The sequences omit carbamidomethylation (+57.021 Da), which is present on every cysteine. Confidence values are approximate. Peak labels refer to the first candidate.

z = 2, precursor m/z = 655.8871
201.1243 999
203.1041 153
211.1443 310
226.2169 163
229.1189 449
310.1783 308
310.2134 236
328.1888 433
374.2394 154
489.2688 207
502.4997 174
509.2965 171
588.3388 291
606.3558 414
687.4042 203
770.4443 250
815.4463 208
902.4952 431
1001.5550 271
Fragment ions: int PL 211.1443 | b(3) 310.2134 | y(3) 374.2394 | y(4) 489.2688 | y(5) 588.3388 | y(11)²⁺ 606.3558 | y(6) 687.4042 | y(8) 902.4952 | y(9) 1001.5550
Best match: VPLVSQVVDNLK, probability 0.99
Modifications: none; Monoisotopic mass: 1309.7606 Da; Share of listed intensity explained: 43%; Bonds covered: 7 of 11; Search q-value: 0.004; Species: Galleria mellonella; Cleavage: one end was not made by the enzyme; Order not shown by the fragments: P2-L3, S5-Q6, N10-K12

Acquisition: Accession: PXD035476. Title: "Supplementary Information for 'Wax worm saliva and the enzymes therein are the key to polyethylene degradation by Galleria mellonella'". Taxonomy: Galleria mellonella. The sample: material: saliva; time: larva; medium: beeswax. Enzyme used for proteolysis: trypsin. Spectra were acquired on Q Exactive HF.